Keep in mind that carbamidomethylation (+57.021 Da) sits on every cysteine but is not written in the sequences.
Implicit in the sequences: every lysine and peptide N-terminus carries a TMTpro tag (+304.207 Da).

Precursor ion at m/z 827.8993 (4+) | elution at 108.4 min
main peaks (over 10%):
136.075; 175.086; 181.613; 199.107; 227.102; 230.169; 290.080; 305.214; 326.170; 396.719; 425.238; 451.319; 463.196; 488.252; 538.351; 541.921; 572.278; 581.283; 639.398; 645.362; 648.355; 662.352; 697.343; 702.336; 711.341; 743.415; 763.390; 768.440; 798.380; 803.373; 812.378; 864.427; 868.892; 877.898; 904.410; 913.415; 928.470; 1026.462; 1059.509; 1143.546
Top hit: RDS[Phospho]FIGTPYWM[Oxidation]APEVVMCETSK, 55%; RDS[Phospho]FIGTPYW[Oxidation]MAPEVVMCETSK, 30%; RDSFIGT[Phospho]PYWM[Oxidation]APEVVMCETSK, 15%
Protein match: STE20-like serine/threonine-protein kinase (SLK, Q9H2G2) | Neutral mass: 3307.568 Da
Peak identities (best match): b9++ (711.341), y1+ (451.319), int PE (227.102), y2+ (538.351), y3+ (639.398), b12++ (913.415), int PEV (326.170), b7-H2O++ (572.278), b11++ (877.898), y5+ (928.470), b12-H3PO4++ (864.427), y4+ (768.440), y6+ (1059.509), int TP (199.107), b14++ (1026.462), b7-H2O+ (1143.546), b9-H3PO4++ (662.352), b11-H2O++ (868.892), cleaved tag (305.214), b3-H3PO4+ (645.362), b12-H2O++ (904.410), b7++ (581.283), int CE (290.080), int PEVV (425.238), immonium Y (136.075), b9-H2O++ (702.336), b4-H3PO4++ (396.719)

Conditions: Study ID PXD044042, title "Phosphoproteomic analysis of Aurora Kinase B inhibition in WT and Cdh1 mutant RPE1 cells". The analysed material came from Homo sapiens. Recorded for this sample: strain: RPE1; material: cells; tmt mix: wild type and Cdh1 mutant, barasertib and untreated. Enzyme used for proteolysis: trypsin. The fragmentation method was HCD, and the measurements were made on Orbitrap Eclipse.